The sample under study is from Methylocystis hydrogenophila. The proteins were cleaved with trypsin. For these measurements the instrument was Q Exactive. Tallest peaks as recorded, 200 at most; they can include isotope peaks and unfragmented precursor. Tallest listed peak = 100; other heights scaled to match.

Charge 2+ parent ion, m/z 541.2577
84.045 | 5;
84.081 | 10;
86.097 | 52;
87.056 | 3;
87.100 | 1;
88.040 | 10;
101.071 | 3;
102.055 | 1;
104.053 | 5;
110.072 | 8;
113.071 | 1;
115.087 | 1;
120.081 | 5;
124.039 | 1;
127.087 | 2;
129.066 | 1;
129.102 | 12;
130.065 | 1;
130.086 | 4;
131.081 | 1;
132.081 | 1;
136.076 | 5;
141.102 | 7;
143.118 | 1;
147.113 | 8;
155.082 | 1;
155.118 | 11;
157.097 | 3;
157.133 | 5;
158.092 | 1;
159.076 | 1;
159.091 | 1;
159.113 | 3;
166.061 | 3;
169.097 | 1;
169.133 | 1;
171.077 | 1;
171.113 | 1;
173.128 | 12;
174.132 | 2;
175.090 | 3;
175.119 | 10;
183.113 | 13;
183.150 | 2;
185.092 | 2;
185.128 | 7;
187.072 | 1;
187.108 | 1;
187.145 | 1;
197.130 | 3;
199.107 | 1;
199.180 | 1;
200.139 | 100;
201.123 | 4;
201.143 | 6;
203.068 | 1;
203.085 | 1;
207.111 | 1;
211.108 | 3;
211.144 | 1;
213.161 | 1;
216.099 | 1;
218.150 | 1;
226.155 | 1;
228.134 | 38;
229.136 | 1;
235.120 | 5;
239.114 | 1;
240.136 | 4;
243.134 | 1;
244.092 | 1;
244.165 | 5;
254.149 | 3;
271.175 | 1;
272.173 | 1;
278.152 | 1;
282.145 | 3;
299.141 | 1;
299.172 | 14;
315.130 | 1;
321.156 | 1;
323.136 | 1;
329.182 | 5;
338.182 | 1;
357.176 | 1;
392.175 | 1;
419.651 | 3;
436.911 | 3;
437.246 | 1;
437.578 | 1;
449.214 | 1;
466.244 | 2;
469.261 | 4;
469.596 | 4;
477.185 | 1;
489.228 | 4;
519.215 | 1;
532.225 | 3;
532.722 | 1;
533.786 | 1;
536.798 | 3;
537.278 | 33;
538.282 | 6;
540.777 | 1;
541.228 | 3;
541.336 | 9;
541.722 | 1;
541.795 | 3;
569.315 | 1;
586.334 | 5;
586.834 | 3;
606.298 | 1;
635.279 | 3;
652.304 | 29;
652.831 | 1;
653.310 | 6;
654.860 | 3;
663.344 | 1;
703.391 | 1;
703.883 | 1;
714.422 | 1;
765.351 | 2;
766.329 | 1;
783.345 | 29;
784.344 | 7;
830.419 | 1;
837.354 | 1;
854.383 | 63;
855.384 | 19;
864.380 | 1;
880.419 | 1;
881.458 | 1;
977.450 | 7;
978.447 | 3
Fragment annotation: a2 (200.139) | y7 (854.383) | imm(L/I) (86.097) | b2 (228.134) | y4 (537.278) | y5 (652.304) | y6 (783.345) | y7 isotope (855.384) | b3 (299.172) | y1 (175.119) | imm(D) (88.040) | y6 isotope (784.344) | IA internal (185.128) | y5 isotope (653.310) | y4 isotope (538.282) | a2 isotope (201.143) | imm(Y) (136.076) | IA-28 internal (157.133) | imm(Q-17) (84.045) | imm(M) (104.053) | b3-17 (282.145) | imm(Q) (101.071) | a1 (87.056) | y5-17 (635.279) | b2-17 (211.108) | AM-28 internal (175.090) | y3 (466.244) | b2 isotope (229.136) | y1-17 (158.092) | DAQ internal (315.130) | y7-17 (837.354) | DA-28 internal (159.076) | y6^2+ (392.175) | y2-17 (321.156) | imm(L/I) isotope (87.100) | y3-17 (449.214) | y2 (338.182) | a3 (271.175) | DA internal (187.072) | AM internal (203.085)
Possible identities: {"NIAMDAQYR": 0.99}
Modifications: none
Elemental formula: C45H72N14O15S
Backbone bonds with an ion: 7 of 8
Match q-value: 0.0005
Protein: NADH-quinone oxidoreductase subunit I (nuoI, A0A3G8M242)
Residues: 154-162
Precursor neutral mass: 1080.501 Da